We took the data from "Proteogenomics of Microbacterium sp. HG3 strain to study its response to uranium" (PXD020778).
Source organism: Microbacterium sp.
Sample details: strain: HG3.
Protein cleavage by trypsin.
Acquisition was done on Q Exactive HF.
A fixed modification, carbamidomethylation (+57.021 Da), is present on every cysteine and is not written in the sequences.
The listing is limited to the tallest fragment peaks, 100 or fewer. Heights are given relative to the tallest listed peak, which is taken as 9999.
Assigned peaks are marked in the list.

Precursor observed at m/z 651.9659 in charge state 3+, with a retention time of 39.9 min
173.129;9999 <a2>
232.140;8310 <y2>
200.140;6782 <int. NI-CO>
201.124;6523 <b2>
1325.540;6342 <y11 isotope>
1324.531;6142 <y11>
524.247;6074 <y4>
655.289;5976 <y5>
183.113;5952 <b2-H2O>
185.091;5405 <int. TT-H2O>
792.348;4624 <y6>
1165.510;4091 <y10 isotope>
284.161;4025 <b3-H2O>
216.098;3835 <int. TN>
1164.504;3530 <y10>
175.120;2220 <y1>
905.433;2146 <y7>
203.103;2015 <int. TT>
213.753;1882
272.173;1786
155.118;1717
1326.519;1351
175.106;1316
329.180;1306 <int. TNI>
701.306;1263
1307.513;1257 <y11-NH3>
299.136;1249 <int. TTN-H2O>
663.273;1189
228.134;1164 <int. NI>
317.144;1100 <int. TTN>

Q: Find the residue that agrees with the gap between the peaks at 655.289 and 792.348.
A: Gap 137.059: histidine (H), residue mass 137.059.

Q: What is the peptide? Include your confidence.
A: VTTTNICGSDLHMYEGR
Estimated confidence: very high

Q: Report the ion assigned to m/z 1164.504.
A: Ion: y10. m/z: 1164.504. Corresponds to the last 10 residues (GSDLHMYEGR), charge 1+.

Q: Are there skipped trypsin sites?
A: No.

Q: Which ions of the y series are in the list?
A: y1, y2, y4, y5, y6, y7, y10 and y11.